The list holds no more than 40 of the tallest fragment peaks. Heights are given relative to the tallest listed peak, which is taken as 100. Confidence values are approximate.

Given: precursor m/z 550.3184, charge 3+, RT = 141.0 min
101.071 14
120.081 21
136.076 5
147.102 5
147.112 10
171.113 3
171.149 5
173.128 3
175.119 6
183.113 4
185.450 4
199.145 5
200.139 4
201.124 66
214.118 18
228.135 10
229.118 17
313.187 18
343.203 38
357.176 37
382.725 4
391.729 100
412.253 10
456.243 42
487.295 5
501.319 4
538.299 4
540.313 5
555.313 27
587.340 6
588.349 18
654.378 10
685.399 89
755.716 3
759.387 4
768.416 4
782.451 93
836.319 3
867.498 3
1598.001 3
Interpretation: DIQVVVNVPPTIQAR
Estimated probability: 99%
Runners-up: none
Modifications: none | Chemical formula: C73H125N21O22 | Theoretical neutral mass: 1647.9308 Da | Precursor mass error: +1.6 ppm | Explained intensity: 87% | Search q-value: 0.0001 | Precursor neutral mass: 1647.933 Da
Assignments:
101.071 14 imm(Q)
120.081 21 unknown
136.076 5 unknown
147.102 5 unknown
147.112 10 unknown
171.113 3 unknown
171.149 5 internal VV-CO
173.128 3 unknown
175.119 6 y1
183.113 4 unknown
185.450 4 unknown
199.145 5 internal VV
200.139 4 internal QV-CO
201.124 66 a2
214.118 18 internal VN
228.135 10 internal QV
229.118 17 b2
313.187 18 internal VVN
343.203 38 y6++
357.176 37 b3
382.725 4 y7-H2O++
391.729 100 y7++
412.253 10 internal VVVN
456.243 42 b4
487.295 5 y4
501.319 4 unknown
538.299 4 unknown
540.313 5 unknown
555.313 27 b5
587.340 6 unknown
588.349 18 y5
654.378 10 b6
685.399 89 y6
755.716 3 unknown
759.387 4 unknown
768.416 4 unknown
782.451 93 y7
836.319 3 unknown
867.498 3 b8
1598.001 3 unknown

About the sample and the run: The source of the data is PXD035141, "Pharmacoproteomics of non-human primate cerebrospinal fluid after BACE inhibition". The material is from Macaca mulatta. Sample details: material: cerebrospinal fluid. Proteolysis was carried out with trypsin. How were the spectra acquired? On Q Exactive, using HCD.